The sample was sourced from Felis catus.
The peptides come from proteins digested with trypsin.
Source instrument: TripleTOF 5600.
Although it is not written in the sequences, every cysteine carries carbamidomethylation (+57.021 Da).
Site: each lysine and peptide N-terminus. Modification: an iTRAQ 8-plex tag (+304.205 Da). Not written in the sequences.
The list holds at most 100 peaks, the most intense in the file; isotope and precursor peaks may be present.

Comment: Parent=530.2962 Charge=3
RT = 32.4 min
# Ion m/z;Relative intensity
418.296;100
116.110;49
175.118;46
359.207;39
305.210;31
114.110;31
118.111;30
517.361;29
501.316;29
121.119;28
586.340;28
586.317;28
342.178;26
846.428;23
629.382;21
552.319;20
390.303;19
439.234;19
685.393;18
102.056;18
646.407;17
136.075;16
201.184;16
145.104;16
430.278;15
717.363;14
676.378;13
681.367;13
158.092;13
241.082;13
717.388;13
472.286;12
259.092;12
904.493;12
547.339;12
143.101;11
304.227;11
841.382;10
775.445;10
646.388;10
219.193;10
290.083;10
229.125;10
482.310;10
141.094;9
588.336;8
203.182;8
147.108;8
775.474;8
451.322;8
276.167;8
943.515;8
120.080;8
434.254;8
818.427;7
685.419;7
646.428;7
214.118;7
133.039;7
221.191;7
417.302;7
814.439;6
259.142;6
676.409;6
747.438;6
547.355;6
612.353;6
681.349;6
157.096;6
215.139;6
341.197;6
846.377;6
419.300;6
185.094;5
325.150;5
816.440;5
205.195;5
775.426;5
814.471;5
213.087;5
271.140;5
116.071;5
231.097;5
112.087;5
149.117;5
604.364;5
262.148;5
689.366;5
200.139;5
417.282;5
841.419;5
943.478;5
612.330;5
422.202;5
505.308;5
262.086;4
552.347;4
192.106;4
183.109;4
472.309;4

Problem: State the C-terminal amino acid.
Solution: Arginine, i.e. R.

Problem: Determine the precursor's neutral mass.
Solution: The calculation (m/z − 1.00728) × 3 returns 1587.867 Da.

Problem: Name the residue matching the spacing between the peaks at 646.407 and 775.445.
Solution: Difference 129.038, in line with glutamate (E) (residue mass 129.043).

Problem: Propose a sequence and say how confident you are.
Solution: LVEEEVNLPSR
Posterior probability: 99%
Close rivals: n/a

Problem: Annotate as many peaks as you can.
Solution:
- 102.056: E immonium
- 112.087: R-NH3 immonium
- 114.110: tag reporter
- 116.110: tag reporter
- 118.111: tag reporter
- 121.119: tag reporter
- 158.092: y1-NH3
- 175.118: y1
- 262.148: y2
- 305.210: whole tag
- 341.197: y3-H2O
- 342.178: y3-NH3
- 359.207: y3
- 390.303: a1
- 418.296: b1
- 419.300: b1 iso1
- 472.286: y4
- 517.361: b2
- 586.340: y5
- 646.407: b3
- 685.393: y6
- 775.445: b4
- 814.439: y7
- 904.493: b5
- 943.478: y8